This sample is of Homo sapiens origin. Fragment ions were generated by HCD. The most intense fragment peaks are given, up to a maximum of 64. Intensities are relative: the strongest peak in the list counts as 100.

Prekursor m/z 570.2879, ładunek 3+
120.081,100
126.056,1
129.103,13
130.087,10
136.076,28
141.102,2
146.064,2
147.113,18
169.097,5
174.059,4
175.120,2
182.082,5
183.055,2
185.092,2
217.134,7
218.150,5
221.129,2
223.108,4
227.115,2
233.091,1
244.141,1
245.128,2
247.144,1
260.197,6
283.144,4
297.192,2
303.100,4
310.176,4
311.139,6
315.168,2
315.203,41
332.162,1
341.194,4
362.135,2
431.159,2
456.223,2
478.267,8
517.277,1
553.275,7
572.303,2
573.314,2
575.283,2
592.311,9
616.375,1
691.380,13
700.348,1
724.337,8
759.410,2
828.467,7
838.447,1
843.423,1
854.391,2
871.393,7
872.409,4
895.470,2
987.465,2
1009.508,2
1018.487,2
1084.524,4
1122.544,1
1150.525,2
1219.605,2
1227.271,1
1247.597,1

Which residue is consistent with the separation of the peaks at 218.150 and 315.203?
Measured gap 97.053 versus residue mass 97.053: a match to proline (P).

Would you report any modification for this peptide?
None.

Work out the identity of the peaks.
147.11: y1 +K
218.15: y2 +A
315.20: y3 +P
478.27: y4 +Y
592.31: y5 +N
691.38: y6 +V
838.45: y7 +F
895.47: y8 +G
1009.51: y9 +N
245.13: b2 +FP
332.16: b3 +S
700.35: b6 +RPD
129.10: y1-H2O
130.09: y1-NH3
297.19: y3-H2O
575.28: y5-NH3
217.13: a2
141.10: int(PA-CO)
169.10: int(PA)
185.09: int(PS)
244.14: int(SR)
247.14: int(FV)
341.19: int(PSR)
456.22: int(SRPD)
553.28: int(PSRPD)
120.08: imm(F)
136.08: imm(Y)

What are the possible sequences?
1. FPSRPDNGFVNYPAK: very strong

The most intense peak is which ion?
The peak at m/z 120.081 comes from imm(F), that is, the immonium ion of phenylalanine.